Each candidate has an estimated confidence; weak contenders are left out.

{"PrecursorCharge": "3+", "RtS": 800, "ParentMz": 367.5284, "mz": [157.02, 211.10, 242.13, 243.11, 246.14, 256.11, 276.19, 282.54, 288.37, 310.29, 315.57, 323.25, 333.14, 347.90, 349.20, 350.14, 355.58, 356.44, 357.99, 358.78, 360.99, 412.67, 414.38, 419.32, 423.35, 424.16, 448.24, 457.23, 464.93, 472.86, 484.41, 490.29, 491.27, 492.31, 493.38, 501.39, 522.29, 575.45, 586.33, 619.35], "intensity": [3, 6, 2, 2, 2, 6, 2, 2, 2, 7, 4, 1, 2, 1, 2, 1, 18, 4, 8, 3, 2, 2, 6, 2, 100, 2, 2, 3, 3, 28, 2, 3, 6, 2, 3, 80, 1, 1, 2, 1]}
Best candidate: VGVPGDKDASR (99%)
Mods: none
Chemical formula: C45H77N15O17
Mass error: +1.1 ppm
Explained intensity: 65%
Bond coverage: 3 of 10
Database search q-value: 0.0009
Neutral mass: 1099.563 Da
Stretches of unproven order: P4-R11
Interpreted peaks: 423.35 y8(2+), 472.86 y9(2+), 501.39 y10(2+), 256.11 b3

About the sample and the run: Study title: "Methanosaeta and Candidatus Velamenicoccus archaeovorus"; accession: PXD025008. Sample details: run type: fraction series; organism: Methanosaeta and Candidatus Velamenicoccus archaeovorus (enrichment culture); material: cells; medium: methanogenic medium with limonene as carbon source; fraction: gel slice 10. Enzyme: trypsin. Peptides were fragmented with CID and the spectra were recorded on LTQ Orbitrap Velos. The fragment scans are low resolution (about ±0.5 m/z).